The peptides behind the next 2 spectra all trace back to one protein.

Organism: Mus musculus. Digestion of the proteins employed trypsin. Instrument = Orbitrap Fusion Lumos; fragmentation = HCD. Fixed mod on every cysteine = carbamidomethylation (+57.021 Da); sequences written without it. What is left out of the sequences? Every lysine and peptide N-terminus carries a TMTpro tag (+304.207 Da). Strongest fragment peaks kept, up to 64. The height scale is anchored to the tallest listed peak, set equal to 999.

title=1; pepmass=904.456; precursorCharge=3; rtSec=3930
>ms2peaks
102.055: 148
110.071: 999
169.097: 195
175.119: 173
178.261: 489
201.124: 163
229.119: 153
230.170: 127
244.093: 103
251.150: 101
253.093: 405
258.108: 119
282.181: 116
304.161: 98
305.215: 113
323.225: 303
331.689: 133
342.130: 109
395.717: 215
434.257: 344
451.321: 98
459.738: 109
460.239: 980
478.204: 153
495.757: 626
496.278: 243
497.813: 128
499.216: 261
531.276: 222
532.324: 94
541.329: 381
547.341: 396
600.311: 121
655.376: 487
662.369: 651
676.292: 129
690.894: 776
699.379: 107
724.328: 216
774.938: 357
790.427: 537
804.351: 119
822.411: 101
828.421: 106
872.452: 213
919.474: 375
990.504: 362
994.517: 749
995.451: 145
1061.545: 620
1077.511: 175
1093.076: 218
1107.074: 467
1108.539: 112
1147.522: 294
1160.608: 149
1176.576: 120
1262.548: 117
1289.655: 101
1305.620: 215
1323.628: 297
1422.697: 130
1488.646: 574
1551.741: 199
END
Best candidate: EIDQEAAVEVSQLRDPQHDLD (99%)
What each peak is: 499.216 y4, 724.328 y6, 995.451 y8, 1108.539 y9, 1323.628 y11, 1422.697 y12, 1551.741 y13, 434.257 b1, 547.341 b2, 662.369 b3, 790.427 b4, 919.474 b5, 990.504 b6, 1061.545 b7, 1160.608 b8, 1289.655 b9, 994.517 b15++, 1107.074 b17++, 229.119 y2-H2O, 1305.620 y11-H2O, 244.093 int DQ, 253.093 int HD, 258.108 int QE, 478.204 int DPQH, 102.055 immonium E, 110.071 immonium H, 305.215 intact tag

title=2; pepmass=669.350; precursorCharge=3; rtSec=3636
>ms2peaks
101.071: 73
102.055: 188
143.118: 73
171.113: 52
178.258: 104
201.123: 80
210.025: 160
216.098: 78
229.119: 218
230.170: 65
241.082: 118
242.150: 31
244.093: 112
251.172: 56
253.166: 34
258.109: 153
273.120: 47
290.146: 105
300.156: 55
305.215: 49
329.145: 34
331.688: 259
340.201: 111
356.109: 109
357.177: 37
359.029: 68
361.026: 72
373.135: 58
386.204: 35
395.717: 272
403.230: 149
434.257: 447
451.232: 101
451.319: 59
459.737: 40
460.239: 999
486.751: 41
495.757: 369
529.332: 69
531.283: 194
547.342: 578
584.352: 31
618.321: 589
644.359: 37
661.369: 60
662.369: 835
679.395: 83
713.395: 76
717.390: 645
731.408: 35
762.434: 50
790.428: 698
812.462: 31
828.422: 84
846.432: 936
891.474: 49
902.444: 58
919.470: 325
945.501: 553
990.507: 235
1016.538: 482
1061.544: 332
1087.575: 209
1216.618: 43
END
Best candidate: EIDQEAAVEVSQLRD (99%)
What each peak is: 290.146 y2, 403.230 y3, 618.321 y5, 717.390 y6, 846.432 y7, 945.501 y8, 1016.538 y9, 1087.575 y10, 1216.618 y11, 434.257 b1, 547.342 b2, 662.369 b3, 790.428 b4, 919.470 b5, 990.507 b6, 1061.544 b7, 273.120 y2-NH3, 386.204 y3-NH3, 828.422 y7-H2O, 529.332 b2-H2O, 644.359 b3-H2O, 902.444 b5-NH3, 762.434 a4, 891.474 a5, 143.118 int AV-CO, 171.113 int AV, 201.123 int ID-CO, 216.098 int SQ, 229.119 int ID, 242.150 int QL, 244.093 int DQ, 258.109 int QE, 300.156 int AVE, 329.145 int QEA, 357.177 int IDQ, 373.135 int DQE, 101.071 immonium Q, 102.055 immonium E, 305.215 intact tag

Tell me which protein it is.
Cytochrome b-c1 complex subunit Rieske, mitochondrial (Uqcrfs1, Q9CR68).

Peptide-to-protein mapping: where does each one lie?
EIDQEAAVEVSQLRD (183-197), EIDQEAAVEVSQLRDPQHDLD (183-203).

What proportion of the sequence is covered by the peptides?
Residue count: 21 covered of 274 total (8%).